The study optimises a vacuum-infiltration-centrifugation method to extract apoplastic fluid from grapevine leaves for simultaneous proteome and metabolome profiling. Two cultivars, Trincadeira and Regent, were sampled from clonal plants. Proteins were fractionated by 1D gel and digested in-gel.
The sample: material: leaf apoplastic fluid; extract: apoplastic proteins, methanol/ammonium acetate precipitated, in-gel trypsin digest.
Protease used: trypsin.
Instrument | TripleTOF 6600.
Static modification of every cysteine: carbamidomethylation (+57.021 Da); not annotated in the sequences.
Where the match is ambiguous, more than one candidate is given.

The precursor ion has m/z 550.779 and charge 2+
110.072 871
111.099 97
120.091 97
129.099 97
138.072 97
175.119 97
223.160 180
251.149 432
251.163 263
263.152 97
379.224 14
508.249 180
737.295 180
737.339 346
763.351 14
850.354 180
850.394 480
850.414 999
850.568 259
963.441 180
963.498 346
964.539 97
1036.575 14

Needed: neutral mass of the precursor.
1099.543 Da, obtained as 2 × (m/z − 1.00728).

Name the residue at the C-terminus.
Arginine, i.e. R.

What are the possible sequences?
HLINDEGFR (0.99)

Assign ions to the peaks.
m/z 110.072: imm H
m/z 175.119: y1
m/z 223.160: a2
m/z 251.149: b2
m/z 379.224: y3
m/z 508.249: y4
m/z 737.339: y6
m/z 850.414: y7
m/z 963.498: y8

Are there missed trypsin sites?
No missed cleavages.

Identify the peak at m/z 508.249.
The m/z 508.249 peak is y4, meaning the last 4 residues (EGFR), charge 1+.

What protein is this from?
GDSL esterase/lipase (VitviT2T_020796, A0ABY9D514), residues 158 to 166; it is shared, with other genes numbering 1.

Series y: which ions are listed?
y1, y3, y4, y6, y7 and y8.